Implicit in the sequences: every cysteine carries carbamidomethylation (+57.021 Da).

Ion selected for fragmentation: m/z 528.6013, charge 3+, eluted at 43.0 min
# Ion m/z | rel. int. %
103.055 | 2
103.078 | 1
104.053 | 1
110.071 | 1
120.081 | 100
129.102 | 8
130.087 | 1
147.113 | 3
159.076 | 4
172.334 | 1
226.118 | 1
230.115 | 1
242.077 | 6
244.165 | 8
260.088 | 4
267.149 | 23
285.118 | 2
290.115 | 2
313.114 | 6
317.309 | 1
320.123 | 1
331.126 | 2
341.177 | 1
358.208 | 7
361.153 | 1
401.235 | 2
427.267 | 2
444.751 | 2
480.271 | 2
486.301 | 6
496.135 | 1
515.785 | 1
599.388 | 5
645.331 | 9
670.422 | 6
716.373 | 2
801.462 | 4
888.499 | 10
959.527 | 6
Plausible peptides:
  FFGDSAASMAIKNPK [0.99]
Molecular formula: C71H110N18O21S | Theoretical neutral mass: 1582.7814 Da | Error: +0.4 ppm | Matched intensity: 92% | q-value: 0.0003 | Taxon: Homo sapiens | Observed mass: 1582.782 Da | Stretches of unproven order: G3-S5
Fragment annotation: imm(M) 104.053; imm(F) 120.081; y1-18 129.102; y1-17 130.087; y1 147.113; int. SA 159.076; int. SAA 230.115; int. GDS-18 242.077; y2 244.165; int. GDS 260.088; a2 267.149; int. ASM 290.115; int. FGD 320.123; int. GDSA 331.126; y3-17 341.177; y3 358.208; int. AASM 361.153; y7^2 401.235; int. AIKN 427.267; y8^2 444.751; y9^2 480.271; y4 486.301; y10^2 515.785; y5 599.388; y13^2 645.331; y6 670.422; y7 801.462; y8 888.499; y9 959.527

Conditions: organism=Homo sapiens. Sample conditions: run type: fraction series; material: kidney cortex biopsy, pooled; fraction: gel slice 06. Protein cleavage by trypsin. Spectra from Q Exactive HF.